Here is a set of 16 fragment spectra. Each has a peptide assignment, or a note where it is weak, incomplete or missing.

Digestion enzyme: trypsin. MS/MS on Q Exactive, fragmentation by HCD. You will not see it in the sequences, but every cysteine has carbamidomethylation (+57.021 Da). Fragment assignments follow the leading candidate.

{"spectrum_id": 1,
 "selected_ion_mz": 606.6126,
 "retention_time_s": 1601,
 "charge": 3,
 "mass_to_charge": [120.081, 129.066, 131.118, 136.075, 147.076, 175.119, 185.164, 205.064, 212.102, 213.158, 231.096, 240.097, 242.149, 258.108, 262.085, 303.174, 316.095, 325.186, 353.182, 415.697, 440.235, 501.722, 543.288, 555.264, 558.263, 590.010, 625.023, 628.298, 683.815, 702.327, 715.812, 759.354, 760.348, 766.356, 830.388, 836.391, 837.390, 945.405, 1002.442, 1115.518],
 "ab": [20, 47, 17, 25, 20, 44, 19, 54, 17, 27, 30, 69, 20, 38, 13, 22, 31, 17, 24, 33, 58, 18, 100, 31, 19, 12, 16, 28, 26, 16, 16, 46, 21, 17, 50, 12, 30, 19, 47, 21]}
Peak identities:
120.081: imm(F)
129.066: int. AG
175.119: y1
205.064: int. GM(+15.99)
240.097: b2-H2O
242.149: int. QL
258.108: b2
303.174: y2
353.182: b3-H2O
415.697: y7^2
440.235: y3
501.722: y9^2
555.264: y4
558.263: y10^2
702.327: y5
715.812: y13-NH3^2
759.354: y6
830.388: y7
945.405: y8
1002.442: y9
1115.518: y10
Leading candidate: EQLQGM(+15.99)LGDAGFDHQR (near certain)
Chemical formula: C75H116N24O27S | Explained intensity: 60%

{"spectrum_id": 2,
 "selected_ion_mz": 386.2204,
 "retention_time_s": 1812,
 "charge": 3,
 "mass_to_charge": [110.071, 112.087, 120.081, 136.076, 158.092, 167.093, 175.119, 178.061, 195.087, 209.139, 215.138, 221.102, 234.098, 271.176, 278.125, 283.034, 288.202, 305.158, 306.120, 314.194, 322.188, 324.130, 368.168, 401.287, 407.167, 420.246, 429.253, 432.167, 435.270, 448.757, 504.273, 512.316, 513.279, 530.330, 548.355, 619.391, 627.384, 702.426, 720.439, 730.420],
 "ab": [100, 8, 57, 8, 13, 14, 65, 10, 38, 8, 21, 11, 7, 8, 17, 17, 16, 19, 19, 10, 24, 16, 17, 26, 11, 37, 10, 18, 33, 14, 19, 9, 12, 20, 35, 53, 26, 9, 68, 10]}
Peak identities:
110.071: imm(H)
112.087: imm(R-NH3)
120.081: imm(F)
158.092: y1-NH3
167.093: int. GH-CO
175.119: y1
195.087: int. GH
215.138: a2
306.120: int. EGH-H2O
322.188: y2
324.130: int. EGH
420.246: y7-H2O^2
429.253: y7^2
435.270: y3
448.757: y8-H2O^2
513.279: y9-H2O^2
548.355: y4
619.391: y5
702.426: y6-H2O
720.439: y6
Leading candidate: LEGHTALLFR (near certain)
Chemical formula: C53H85N15O14 | Explained intensity: 69%

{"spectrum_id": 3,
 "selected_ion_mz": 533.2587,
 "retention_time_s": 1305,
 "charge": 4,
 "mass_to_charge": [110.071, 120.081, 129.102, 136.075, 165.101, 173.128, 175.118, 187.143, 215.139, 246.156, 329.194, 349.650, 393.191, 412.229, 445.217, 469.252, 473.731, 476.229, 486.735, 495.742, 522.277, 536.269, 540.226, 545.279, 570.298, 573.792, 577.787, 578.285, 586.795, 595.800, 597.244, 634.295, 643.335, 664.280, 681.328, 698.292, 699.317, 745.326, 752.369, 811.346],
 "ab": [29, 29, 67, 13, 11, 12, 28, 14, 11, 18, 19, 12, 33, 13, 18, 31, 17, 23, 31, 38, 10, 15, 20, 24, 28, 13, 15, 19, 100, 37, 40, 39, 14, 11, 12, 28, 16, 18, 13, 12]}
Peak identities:
110.071: imm(H)
120.081: imm(F)
136.075: imm(Y)
175.118: y1
187.143: int. TL-CO
215.139: int. TL
246.156: y2
329.194: y3-CH4SO
349.650: y6^2
393.191: y3
445.217: b7^2
476.229: y4-CH4SO
486.735: b8-H2O^2
495.742: b8^2
536.269: b9-H2O^2
540.226: y4
545.279: b9^2
586.795: b10-H2O^2
595.800: b10^2
597.244: y5
634.295: y6-CH4SO
643.335: b11-H2O^2
698.292: y6
752.369: b6
Leading candidate: KFQYGQHTVTLETGM(+15.99)M(+15.99)AR (toss-up); else KFQYGQHTVTIETGM(+15.99)M(+15.99)AR (toss-up)
The sequence fits with Ile and with Leu.

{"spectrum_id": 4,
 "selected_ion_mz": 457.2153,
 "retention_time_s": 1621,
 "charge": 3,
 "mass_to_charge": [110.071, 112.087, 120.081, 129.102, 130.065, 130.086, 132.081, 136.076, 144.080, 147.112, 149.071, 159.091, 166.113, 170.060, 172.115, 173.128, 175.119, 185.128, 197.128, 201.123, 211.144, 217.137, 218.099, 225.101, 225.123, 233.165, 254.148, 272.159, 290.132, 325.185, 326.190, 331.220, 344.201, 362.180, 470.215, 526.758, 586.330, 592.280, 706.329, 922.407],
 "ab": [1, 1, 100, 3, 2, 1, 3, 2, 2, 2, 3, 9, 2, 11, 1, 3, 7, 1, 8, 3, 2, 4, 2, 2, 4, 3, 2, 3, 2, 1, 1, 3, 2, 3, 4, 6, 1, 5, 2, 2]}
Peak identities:
112.087: imm(R-NH3)
136.076: imm(Y)
159.091: imm(W)
166.113: y2^2
175.119: y1
290.132: a2
331.220: y2
362.180: y6^2
470.215: y8^2
526.758: y9^2
592.280: y10^2
706.329: y6-NH3
922.407: y8-NH3
Leading candidate: WMISEGYGDRR (near certain)
Chemical formula: C59H88N18O18S | Explained intensity: 23%

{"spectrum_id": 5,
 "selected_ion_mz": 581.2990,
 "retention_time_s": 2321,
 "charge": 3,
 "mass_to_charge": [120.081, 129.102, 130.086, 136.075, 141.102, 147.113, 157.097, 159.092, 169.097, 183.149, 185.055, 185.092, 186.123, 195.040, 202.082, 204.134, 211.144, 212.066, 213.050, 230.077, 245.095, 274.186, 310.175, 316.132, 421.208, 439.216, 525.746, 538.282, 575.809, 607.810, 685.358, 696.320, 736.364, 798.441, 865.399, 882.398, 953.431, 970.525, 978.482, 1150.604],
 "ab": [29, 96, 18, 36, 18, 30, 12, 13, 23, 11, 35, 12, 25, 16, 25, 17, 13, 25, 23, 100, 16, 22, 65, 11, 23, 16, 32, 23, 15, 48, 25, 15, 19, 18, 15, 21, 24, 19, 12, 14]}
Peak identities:
120.081: imm(F)
129.102: y1-H2O
130.086: y1-NH3
136.075: imm(Y)
147.113: y1
186.123: int. GK
202.082: a2
212.066: b2-H2O
213.050: b2-NH3
230.077: b2
245.095: int. PM(+15.99)
310.175: y2
316.132: int. PM(+15.99)A
421.208: y3-H2O
439.216: y3
538.282: y4
575.809: y10-CH4SO^2
607.810: y10^2
685.358: y5
798.441: y6
970.525: y8
Leading candidate: DNIGKPM(+15.99)ATLFVEYK (near certain)
Chemical formula: C79H124N18O24S | Explained intensity: 67%

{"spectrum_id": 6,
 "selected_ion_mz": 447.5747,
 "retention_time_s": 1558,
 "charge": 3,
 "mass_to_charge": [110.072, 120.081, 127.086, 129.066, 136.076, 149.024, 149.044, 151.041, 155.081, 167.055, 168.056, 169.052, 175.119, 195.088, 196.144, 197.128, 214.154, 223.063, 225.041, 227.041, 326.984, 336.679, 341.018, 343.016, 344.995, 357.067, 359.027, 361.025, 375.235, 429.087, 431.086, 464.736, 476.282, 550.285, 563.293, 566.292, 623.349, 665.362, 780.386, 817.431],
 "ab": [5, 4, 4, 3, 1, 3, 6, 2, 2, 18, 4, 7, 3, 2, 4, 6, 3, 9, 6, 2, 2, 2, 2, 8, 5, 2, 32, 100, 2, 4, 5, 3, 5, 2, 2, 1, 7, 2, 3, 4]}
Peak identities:
110.072: imm(H)
120.081: imm(F)
175.119: y1
214.154: a2
375.235: y3
464.736: y8-NH3^2
476.282: y4
550.285: y10^2
563.293: b6-H2O
623.349: y5
817.431: y7
Leading candidate: QIGPQGHFTLSR (very likely)
Chemical formula: C59H93N19O17 | Explained intensity: 14%

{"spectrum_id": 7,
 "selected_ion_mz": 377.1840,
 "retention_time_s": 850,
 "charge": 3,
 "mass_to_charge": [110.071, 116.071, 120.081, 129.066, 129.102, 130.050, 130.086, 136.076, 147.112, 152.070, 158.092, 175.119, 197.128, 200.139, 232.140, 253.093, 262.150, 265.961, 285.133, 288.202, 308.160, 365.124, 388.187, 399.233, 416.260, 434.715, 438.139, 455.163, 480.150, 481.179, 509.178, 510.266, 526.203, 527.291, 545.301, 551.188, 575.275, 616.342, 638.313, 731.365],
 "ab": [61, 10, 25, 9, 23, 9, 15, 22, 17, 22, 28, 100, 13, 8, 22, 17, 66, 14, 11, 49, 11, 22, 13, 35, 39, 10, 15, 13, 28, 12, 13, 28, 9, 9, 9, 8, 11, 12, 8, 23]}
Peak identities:
110.071: imm(H)
120.081: imm(F)
158.092: y1-NH3
175.119: y1
253.093: int. HD
285.133: int. FH
288.202: y2
399.233: y3-NH3
416.260: y3
434.715: y7^2
527.291: y4-H2O
545.301: y4
616.342: y5
731.365: y6
Leading candidate: NFHDAEQLR (near certain)
Chemical formula: C48H72N16O16 | Explained intensity: 49%

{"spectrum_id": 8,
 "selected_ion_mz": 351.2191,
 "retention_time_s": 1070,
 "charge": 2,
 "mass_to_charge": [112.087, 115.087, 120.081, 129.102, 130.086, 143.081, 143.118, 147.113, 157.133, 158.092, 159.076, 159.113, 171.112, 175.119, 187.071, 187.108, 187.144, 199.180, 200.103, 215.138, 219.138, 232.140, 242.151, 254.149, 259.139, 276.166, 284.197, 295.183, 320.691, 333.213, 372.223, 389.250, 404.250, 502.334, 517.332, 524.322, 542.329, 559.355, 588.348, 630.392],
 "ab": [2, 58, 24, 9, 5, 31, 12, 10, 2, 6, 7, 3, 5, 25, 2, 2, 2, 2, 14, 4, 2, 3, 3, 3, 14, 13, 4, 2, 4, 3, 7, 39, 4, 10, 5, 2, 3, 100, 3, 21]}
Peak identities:
112.087: imm(R-NH3)
115.087: a2
143.081: b2
143.118: int. GL-CO
158.092: y1-NH3
171.112: int. GL
175.119: y1
187.144: int. LT-CO
200.103: b3
215.138: int. LT
242.151: int. AGL
259.139: y2-NH3
276.166: y2
284.197: int. GLL
372.223: y3-NH3
389.250: y3
502.334: y4
542.329: y5-NH3
559.355: y5
630.392: y6
Leading candidate: AAGLLTR (near certain)
Chemical formula: C30H56N10O9 | Explained intensity: 79%

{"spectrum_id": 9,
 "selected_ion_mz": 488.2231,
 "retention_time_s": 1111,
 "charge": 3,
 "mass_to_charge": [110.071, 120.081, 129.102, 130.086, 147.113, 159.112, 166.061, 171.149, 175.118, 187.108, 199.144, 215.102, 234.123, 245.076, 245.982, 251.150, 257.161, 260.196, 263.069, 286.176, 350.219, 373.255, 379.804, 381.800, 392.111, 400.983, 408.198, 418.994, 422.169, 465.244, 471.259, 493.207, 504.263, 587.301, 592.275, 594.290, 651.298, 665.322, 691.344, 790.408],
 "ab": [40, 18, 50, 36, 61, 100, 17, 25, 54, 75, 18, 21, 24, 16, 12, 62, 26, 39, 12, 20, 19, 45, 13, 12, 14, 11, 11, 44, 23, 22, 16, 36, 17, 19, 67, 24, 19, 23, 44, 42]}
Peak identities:
110.071: imm(H)
129.102: y1-H2O
130.086: y1-NH3
147.113: y1
251.150: b2
260.196: y2
350.219: b3
392.111: int. M(+15.99)DE
465.244: b4
504.263: y4
587.301: y5-CH4SO
594.290: b5
651.298: y5
665.322: b6
Leading candidate: LHVDEAM(+15.99)M(+15.99)DEIK (near certain)
Chemical formula: C60H99N15O23S2 | Explained intensity: 36%

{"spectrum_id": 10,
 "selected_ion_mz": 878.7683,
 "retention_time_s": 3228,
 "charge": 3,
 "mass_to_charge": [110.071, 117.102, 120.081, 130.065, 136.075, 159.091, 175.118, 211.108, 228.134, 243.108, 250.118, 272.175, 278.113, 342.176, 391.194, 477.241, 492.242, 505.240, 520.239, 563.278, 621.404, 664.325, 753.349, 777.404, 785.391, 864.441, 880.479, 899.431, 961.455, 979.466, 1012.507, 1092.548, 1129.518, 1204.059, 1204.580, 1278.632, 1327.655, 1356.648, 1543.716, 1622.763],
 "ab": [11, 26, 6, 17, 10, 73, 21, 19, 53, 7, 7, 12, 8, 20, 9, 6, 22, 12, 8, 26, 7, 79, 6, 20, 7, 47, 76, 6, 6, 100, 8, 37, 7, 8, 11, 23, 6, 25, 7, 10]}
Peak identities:
110.071: imm(H)
136.075: imm(Y)
159.091: imm(W)
175.118: y1
211.108: b2-NH3
228.134: b2
243.108: int. QN
250.118: int. NY-CO
278.113: int. NY
342.176: b3
391.194: y3
477.241: a4
492.242: y4
505.240: b4
563.278: y5
664.325: y6
777.404: y7
864.441: y8
899.431: b8
961.455: y9-H2O
979.466: y9
1012.507: b9
1092.548: y10
1278.632: y11
1356.648: b12
1622.763: y14
Leading candidate: VQNYVASHINTEWIDSLTATSER (near certain)
Chemical formula: C114H176N32O40 | Explained intensity: 76%

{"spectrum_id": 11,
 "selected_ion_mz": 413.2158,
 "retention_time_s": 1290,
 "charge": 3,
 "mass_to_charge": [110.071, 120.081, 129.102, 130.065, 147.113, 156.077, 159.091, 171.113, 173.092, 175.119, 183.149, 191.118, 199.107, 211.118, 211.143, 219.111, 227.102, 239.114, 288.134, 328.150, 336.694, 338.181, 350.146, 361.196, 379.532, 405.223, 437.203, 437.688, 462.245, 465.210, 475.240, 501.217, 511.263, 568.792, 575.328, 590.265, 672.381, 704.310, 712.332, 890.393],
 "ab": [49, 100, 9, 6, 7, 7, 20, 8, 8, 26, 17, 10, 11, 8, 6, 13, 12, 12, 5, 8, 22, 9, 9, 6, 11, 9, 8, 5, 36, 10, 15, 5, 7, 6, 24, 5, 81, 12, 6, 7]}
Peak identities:
110.071: imm(H)
159.091: imm(W)
171.113: a2
175.119: y1
183.149: int. PL-CO
199.107: b2
211.118: int. TH-CO
211.143: int. PL
227.102: int. PE
239.114: int. TH
288.134: int. TW
328.150: b3
336.694: y5^2
361.196: y2
379.532: y9^3
405.223: y6^2
462.245: y3
465.210: int. PETH
511.263: y8-H2O^2
568.792: y9^2
575.328: y4
672.381: y5
Leading candidate: TPETHPLTWR (near certain)
Chemical formula: C56H84N16O16 | Explained intensity: 62%

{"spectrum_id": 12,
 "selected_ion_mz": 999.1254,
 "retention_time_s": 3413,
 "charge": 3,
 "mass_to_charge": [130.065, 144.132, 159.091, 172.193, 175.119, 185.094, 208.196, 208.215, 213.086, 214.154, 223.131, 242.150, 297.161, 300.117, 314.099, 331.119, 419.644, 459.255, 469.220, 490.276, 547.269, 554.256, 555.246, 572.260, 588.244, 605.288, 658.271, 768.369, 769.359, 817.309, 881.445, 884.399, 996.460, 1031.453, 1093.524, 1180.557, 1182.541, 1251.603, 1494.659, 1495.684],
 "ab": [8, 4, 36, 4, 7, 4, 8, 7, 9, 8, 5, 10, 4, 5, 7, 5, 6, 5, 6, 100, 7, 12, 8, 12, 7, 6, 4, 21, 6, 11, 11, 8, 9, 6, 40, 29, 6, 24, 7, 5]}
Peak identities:
159.091: imm(W)
175.119: y1
213.086: int. DP
214.154: a2
242.150: b2
300.117: int. SPD
490.276: y4
547.269: y9^2
554.256: b5-H2O
555.246: b5-NH3
572.260: b5
588.244: int. PGSAM(+15.99)Q
768.369: y6
881.445: y7
884.399: b9
996.460: y8
1031.453: b10
1093.524: y9
1180.557: y10
1251.603: y11
Leading candidate: QLSQDPGSAM(+15.99)QGGDLGWASPDIYDPAFR (very likely)
Chemical formula: C130H191N35O45S | Explained intensity: 76%

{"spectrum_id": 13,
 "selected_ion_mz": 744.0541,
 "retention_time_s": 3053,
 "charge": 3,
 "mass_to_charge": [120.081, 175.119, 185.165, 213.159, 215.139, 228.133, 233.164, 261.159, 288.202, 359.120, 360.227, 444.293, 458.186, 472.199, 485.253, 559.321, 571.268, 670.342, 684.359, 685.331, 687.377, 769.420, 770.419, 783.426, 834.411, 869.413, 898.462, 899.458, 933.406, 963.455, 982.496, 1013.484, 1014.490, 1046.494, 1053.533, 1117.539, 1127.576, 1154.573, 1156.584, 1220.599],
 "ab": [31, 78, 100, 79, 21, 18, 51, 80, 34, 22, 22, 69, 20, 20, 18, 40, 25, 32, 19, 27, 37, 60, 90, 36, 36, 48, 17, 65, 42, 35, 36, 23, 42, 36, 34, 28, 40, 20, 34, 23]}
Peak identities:
175.119: y1
185.165: a2
213.159: b2
288.202: y2
359.120: int. DDQ
444.293: y4
458.186: int. DDQV
559.321: y5
684.359: b6
687.377: y6
770.419: y7-CH4SO
783.426: b7
834.411: y7
899.458: y8-CH4SO
963.455: y8
1220.599: y11
Leading candidate: LVLDDQVVQGSLEM(+15.99)QDGVIR (near certain)
Chemical formula: C94H160N26O34S | Explained intensity: 49%

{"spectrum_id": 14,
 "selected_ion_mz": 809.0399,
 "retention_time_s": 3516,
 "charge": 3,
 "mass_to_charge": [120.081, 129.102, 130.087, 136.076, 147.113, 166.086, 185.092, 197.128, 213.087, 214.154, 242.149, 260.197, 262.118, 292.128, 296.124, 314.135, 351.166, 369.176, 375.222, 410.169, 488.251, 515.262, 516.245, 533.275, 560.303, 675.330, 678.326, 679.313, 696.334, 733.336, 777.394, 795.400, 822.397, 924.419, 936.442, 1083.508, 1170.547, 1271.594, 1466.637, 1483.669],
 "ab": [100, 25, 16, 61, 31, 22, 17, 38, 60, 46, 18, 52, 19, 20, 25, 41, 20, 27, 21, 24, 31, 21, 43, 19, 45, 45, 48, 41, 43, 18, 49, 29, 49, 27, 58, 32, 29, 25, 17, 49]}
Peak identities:
120.081: imm(F)
129.102: y1-H2O
130.087: y1-NH3
136.076: imm(Y)
147.113: y1
185.092: int. PD-CO
213.087: int. PD
214.154: a2
242.149: b2
260.197: y2
262.118: int. FN
292.128: int. SGF
296.124: int. PDT-H2O
314.135: int. PDT
369.176: b4-NH3
375.222: y3
515.262: b5-H2O
516.245: b5-NH3
533.275: b5
560.303: y5
675.330: y6
678.326: b6-H2O
679.313: b6-NH3
696.334: b6
733.336: y13-H2O^2
777.394: b7-H2O
795.400: b7
822.397: y7
924.419: b8-H2O
936.442: y8
1083.508: y9
1170.547: y10
1271.594: y11
1466.637: y13-NH3
1483.669: y13
Leading candidate: QLSGFYVM(+15.99)PDTSFNFDNADLK (near certain)
Chemical formula: C109H157N25O36S | Explained intensity: 90%

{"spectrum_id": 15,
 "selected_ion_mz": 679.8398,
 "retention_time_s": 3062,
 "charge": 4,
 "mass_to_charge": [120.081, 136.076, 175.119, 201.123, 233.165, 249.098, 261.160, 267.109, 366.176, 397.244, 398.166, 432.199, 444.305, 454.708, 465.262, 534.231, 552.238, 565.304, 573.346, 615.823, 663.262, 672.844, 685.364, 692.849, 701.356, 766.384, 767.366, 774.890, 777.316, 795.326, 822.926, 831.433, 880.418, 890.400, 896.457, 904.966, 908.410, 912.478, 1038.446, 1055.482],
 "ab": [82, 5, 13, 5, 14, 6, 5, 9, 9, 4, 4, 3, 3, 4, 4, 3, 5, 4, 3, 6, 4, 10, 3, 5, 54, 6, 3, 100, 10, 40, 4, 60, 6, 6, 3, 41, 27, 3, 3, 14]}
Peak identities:
120.081: imm(F)
175.119: y1
233.165: int. IF-CO
249.098: b2-H2O
261.160: int. IF
267.109: b2
366.176: b3
398.166: b7^2
444.305: y3
454.708: b8^2
465.262: y7^2
534.231: b5-H2O
552.238: b5
565.304: y9^2
573.346: y4
615.823: y10^2
672.844: y11^2
685.364: y5-NH3
692.849: y12-NH3^2
701.356: y12^2
766.384: y13-NH3^2
774.890: y13^2
777.316: b7-H2O
795.326: b7
822.926: y14-NH3^2
831.433: y14^2
880.418: a8
890.400: b8-H2O
896.457: y15-NH3^2
904.966: y15^2
908.410: b8
1038.446: b9-NH3
1055.482: b9
Leading candidate: EHVGEENIFIFGNTAEQVEELRR (near certain)
Chemical formula: C118H182N34O40 | Explained intensity: 95%

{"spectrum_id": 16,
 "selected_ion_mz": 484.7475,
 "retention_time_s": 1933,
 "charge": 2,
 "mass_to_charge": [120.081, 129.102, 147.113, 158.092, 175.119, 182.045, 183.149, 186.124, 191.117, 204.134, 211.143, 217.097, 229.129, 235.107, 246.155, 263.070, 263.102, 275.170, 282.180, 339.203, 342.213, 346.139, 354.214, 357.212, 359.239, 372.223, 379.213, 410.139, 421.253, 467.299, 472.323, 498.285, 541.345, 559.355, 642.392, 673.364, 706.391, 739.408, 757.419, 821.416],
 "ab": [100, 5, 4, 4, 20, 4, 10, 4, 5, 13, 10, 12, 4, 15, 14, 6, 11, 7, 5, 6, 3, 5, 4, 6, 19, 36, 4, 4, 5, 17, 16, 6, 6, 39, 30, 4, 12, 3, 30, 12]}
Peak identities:
120.081: imm(F)
158.092: y1-NH3
175.119: y1
229.129: y2-NH3
235.107: a2
246.155: y2
263.070: int. DM(+15.99)
263.102: b2
342.213: y3-NH3
346.139: b3-CH4SO
359.239: y3
410.139: b3
472.323: y4
541.345: y5-H2O
559.355: y5
642.392: y6-CH4SO
706.391: y6
757.419: y7-CH4SO
821.416: y7
Leading candidate: FDM(+15.99)SLLAR (near certain)
Chemical formula: C42H69N11O13S | Explained intensity: 67%